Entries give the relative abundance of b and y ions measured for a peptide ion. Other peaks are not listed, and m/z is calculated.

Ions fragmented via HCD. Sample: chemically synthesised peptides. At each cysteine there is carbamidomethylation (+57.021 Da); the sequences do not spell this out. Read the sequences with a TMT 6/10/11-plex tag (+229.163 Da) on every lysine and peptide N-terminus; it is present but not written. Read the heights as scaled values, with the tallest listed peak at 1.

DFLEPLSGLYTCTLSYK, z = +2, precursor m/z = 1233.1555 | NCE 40
• 345.20 → 0.64 "b1";
• 376.28 → 0.51 "y1";
• 492.27 → 0.64 "b2";
• 539.34 → 0.22 "y2";
• 605.35 → 0.64 "b3";
• 626.37 → 0.39 "y3";
• 734.39 → 1.00 "b4";
• 739.46 → 0.18 "y4";
• 831.45 → 0.10 "b5";
• 840.50 → 0.11 "y5";
• 944.53 → 0.10 "b6";
• 1000.53 → 0.13 "y6";
• 1088.58 → 0.13 "b8";
• 1101.58 → 0.17 "y7";
• 1201.67 → 0.09 "b9";
• 1264.64 → 0.21 "y8";
• 1731.92 → 0.17 "y13"

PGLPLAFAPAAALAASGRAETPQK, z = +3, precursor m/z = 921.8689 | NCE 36
• 376.28 → 0.18 "y1";
• 384.24 → 0.29 "b2";
• 497.33 → 0.81 "b3";
• 594.38 → 0.03 "b4";
• 601.39 → 0.24 "y3";
• 601.84 → 0.01 "y9++";
• 637.36 → 0.02 "y10++";
• 672.88 → 0.03 "y11++";
• 702.43 → 0.12 "y4";
• 707.47 → 0.13 "b5";
• 729.42 → 0.02 "y12++";
• 764.94 → 0.02 "y13++";
• 778.50 → 0.18 "b6";
• 800.45 → 0.02 "y14++";
• 831.48 → 0.04 "y5";
• 835.97 → 0.01 "y15++";
• 884.50 → 0.32 "y16++";
• 902.51 → 0.08 "y6";
• 920.02 → 0.15 "y17++";
• 925.57 → 0.15 "b7";
• 931.55 → 0.05 "b18++";
• 993.55 → 0.15 "y18++";
• 996.61 → 0.28 "b8";
• 1029.07 → 0.17 "y19++";
• 1031.59 → 0.10 "b20++";
• 1082.11 → 0.06 "b21++";
• 1085.61 → 0.07 "y20++";
• 1115.64 → 0.03 "y8";
• 1134.14 → 1.00 "y21++";
• 1190.68 → 0.05 "y22++";
• 1194.67 → 0.04 "b23++";
• 1202.67 → 0.05 "y9";
• 1219.19 → 0.04 "y23++";
• 1235.73 → 0.02 "b11";
• 1273.71 → 0.07 "y10";
• 1306.77 → 0.04 "b12";
• 1344.74 → 0.08 "y11";
• 1419.86 → 0.01 "b13";
• 1457.83 → 0.04 "y12";
• 1490.89 → 0.01 "b14";
• 1528.86 → 0.04 "y13";
• 1599.90 → 0.03 "y14";
• 1670.94 → 0.01 "y15";
• 1767.99 → 0.15 "y16";
• 1839.03 → 0.04 "y17";
• 1986.10 → 0.01 "y18"

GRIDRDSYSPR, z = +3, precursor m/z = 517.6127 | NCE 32
• 175.12 → 0.40 "y1";
• 272.17 → 0.16 "y2";
• 336.21 → 0.64 "b4++";
• 359.20 → 0.11 "y3";
• 414.26 → 0.33 "b5++";
• 440.72 → 1.00 "y7++";
• 471.77 → 0.30 "b6++";
• 522.27 → 0.09 "y4";
• 554.77 → 0.06 "y9++";
• 609.30 → 0.58 "y5";
• 640.33 → 0.11 "b9++";
• 671.40 → 0.59 "b4";
• 688.86 → 0.49 "b10++";
• 724.33 → 0.54 "y6";
• 880.43 → 0.18 "y7"

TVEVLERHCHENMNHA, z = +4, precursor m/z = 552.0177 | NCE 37
• 227.11 → 0.43 "y2";
• 331.22 → 0.21 "b1";
• 341.16 → 0.12 "y3";
• 426.67 → 0.05 "y7++";
• 430.29 → 0.44 "b2";
• 472.20 → 0.08 "y4";
• 497.60 → 0.12 "b10+++";
• 528.82 → 0.44 "b7++";
• 540.61 → 0.35 "b11+++";
• 549.58 → 0.04 "y13+++";
• 559.33 → 0.98 "b3";
• 578.62 → 1.00 "b12+++";
• 586.24 → 0.16 "y5";
• 597.35 → 0.37 "b8++";
• 622.30 → 0.15 "b13+++";
• 658.40 → 0.40 "b4";
• 660.32 → 0.45 "b14+++";
• 677.36 → 0.52 "b9++";
• 715.28 → 0.13 "y6";
• 717.79 → 0.09 "y11++";
• 745.89 → 0.25 "b10++";
• 771.48 → 0.07 "b5";
• 774.33 → 0.10 "y12++";
• 810.41 → 0.08 "b11++";
• 823.87 → 0.04 "y13++";
• 852.34 → 0.05 "y7";
• 867.43 → 0.12 "b12++";
• 900.52 → 0.09 "b6"

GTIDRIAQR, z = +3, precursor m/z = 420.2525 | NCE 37
• 175.12 → 0.85 "y1";
• 244.15 → 0.01 "y4++";
• 287.19 → 0.17 "b1";
• 303.18 → 0.18 "y2";
• 322.20 → 0.88 "y5++";
• 374.21 → 0.92 "y3";
• 379.72 → 0.04 "y6++";
• 386.73 → 0.59 "b5++";
• 388.24 → 1.00 "b2";
• 436.26 → 0.08 "y7++";
• 443.27 → 0.15 "b6++";
• 478.79 → 0.25 "b7++";
• 486.78 → 0.11 "y8++";
• 487.30 → 0.94 "y4";
• 501.32 → 0.44 "b3";
• 542.82 → 0.34 "b8++";
• 616.35 → 0.78 "b4";
• 772.45 → 0.02 "b5"

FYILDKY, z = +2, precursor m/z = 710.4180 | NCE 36
• 377.24 → 0.63 "b1";
• 539.34 → 1.00 "y2";
• 540.30 → 0.62 "b2";
• 619.88 → 0.14 "b6++";
• 653.39 → 0.57 "b3";
• 654.37 → 0.42 "y3";
• 766.47 → 0.26 "b4";
• 767.45 → 0.59 "y4";
• 880.53 → 0.37 "y5";
• 881.50 → 0.97 "b5";
• 1043.60 → 0.52 "y6"

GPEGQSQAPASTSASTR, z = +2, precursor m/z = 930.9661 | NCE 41
• 175.12 → 0.71 "y1";
• 276.17 → 0.16 "y2";
• 287.19 → 0.84 "b1";
• 363.20 → 0.13 "y3";
• 384.24 → 0.07 "b2";
• 434.24 → 0.19 "y4";
• 439.22 → 0.02 "y9++";
• 513.29 → 0.78 "b3";
• 521.27 → 0.22 "y5";
• 570.31 → 0.40 "b4";
• 622.32 → 0.16 "y6";
• 698.37 → 0.73 "b5";
• 709.35 → 0.17 "y7";
• 780.38 → 0.09 "y8";
• 785.40 → 0.46 "b6";
• 877.44 → 0.93 "y9";
• 913.46 → 1.00 "b7";
• 948.47 → 0.48 "y10";
• 984.49 → 0.91 "b8";
• 1076.53 → 0.19 "y11";
• 1081.55 → 0.03 "b9";
• 1152.58 → 0.08 "b10";
• 1163.57 → 0.34 "y12";
• 1239.62 → 0.05 "b11";
• 1291.62 → 0.08 "y13";
• 1348.65 → 0.44 "y14";
• 1427.70 → 0.03 "b13";
• 1477.69 → 0.05 "y15";
• 1498.73 → 0.04 "b14";
• 1574.74 → 0.15 "y16"

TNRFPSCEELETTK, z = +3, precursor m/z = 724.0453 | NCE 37
• 301.18 → 0.31 "b3++";
• 331.22 → 0.09 "b1";
• 374.72 → 0.06 "b4++";
• 376.28 → 0.48 "y1";
• 423.25 → 0.06 "b5++";
• 445.26 → 0.05 "b2";
• 466.76 → 0.09 "b6++";
• 477.32 → 0.48 "y2";
• 546.78 → 0.10 "b7++";
• 578.37 → 0.77 "y3";
• 601.36 → 0.11 "b3";
• 611.30 → 0.37 "b8++";
• 675.82 → 1.00 "b9++";
• 707.41 → 0.62 "y4";
• 711.85 → 0.02 "y10++";
• 732.36 → 0.33 "b10++";
• 748.43 → 0.07 "b4";
• 796.88 → 0.47 "b11++";
• 820.50 → 0.36 "y5";
• 847.41 → 0.11 "b12++";
• 863.44 → 0.02 "y12++";
• 897.93 → 0.06 "b13++";
• 920.46 → 0.05 "y13++";
• 932.52 → 0.04 "b6";
• 949.54 → 0.17 "y6";
• 1078.58 → 0.07 "y7";
• 1221.59 → 0.07 "b8";
• 1238.61 → 0.05 "y8";
• 1325.65 → 0.04 "y9";
• 1350.63 → 0.14 "b9";
• 1422.70 → 0.09 "y10";
• 1463.72 → 0.04 "b10";
• 1569.77 → 0.03 "y11";
• 1592.76 → 0.07 "b11"